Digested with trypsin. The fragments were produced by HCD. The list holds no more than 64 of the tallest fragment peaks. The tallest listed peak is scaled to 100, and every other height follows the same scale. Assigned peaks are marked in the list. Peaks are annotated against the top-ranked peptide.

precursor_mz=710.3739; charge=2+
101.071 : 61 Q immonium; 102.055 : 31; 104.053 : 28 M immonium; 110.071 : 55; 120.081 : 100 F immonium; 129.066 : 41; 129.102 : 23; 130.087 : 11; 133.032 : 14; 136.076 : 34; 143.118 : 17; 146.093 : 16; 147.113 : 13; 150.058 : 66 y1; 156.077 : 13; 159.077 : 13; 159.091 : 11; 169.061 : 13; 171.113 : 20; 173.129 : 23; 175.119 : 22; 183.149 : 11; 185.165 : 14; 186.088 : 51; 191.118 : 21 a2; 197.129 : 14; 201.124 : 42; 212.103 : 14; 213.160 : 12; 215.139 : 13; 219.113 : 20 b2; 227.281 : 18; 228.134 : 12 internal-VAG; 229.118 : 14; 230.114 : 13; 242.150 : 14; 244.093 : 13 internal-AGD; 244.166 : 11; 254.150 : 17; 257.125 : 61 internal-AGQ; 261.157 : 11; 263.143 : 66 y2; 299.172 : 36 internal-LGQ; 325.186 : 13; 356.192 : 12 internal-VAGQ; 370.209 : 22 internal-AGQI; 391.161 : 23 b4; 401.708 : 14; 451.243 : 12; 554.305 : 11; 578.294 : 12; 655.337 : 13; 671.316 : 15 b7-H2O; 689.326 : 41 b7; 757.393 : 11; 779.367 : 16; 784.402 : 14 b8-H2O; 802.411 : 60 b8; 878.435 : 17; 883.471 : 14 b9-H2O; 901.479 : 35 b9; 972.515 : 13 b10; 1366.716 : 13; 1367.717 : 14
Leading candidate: FAGDLGQLVAGQIM
Est. probability: 90%
PTMs: none | Chemical formula: C63H102N16O19S | Mass error: +7.4 ppm | Matched intensity: 48% | Backbone bonds with an ion: 8 of 13 | Observed mass: 1418.733 Da | Order not shown by the fragments: F1-A2, G3-D4, L5-Q7, G11-Q12